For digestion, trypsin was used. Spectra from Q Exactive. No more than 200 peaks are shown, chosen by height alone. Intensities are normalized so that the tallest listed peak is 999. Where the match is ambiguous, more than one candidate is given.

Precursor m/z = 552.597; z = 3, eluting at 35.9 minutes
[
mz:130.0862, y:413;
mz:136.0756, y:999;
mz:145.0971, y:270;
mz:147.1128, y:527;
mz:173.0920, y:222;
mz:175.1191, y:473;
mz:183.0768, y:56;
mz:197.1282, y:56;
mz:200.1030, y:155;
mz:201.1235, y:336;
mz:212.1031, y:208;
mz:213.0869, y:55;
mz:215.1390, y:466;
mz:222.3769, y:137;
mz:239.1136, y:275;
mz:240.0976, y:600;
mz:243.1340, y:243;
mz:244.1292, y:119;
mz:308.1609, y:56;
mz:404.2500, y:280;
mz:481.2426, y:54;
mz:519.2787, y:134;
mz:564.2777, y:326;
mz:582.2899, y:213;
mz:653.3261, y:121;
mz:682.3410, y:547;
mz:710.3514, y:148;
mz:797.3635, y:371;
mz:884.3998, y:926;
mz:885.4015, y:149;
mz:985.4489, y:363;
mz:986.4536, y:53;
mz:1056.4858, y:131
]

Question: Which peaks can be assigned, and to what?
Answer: y1 +K = 147.1128, y3 +KE = 404.2500, y4 +D = 519.2787, y5 +Y = 682.3410, y6 +D = 797.3635, y7 +S = 884.3998, y8 +T = 985.4489, y9 +A = 1056.4858, y1-NH3 = 130.0862, b2-H2O = 239.1136, b2-NH3 = 240.0976, b4-H2O = 481.2426, b5-H2O = 582.2899, b6-H2O = 653.3261, internal TA-CO = 145.0971, internal TA = 173.0920, internal IE-CO = 215.1390, internal IE = 243.1340, internal DK = 244.1292, imm(Y) = 136.0756, y7 isotope = 885.4015, y8 isotope = 986.4536

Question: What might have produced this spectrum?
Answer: QQIETATSDYDKEK
Probability correct: 0.99

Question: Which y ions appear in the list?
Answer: y1, y3, y4, y5, y6, y7, y8 and y9.

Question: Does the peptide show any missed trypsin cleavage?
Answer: 1 missed: after K12.

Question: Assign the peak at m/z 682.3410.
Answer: m/z 682.3410 corresponds to y5, i.e. the last 5 residues (YDKEK), charge 1+.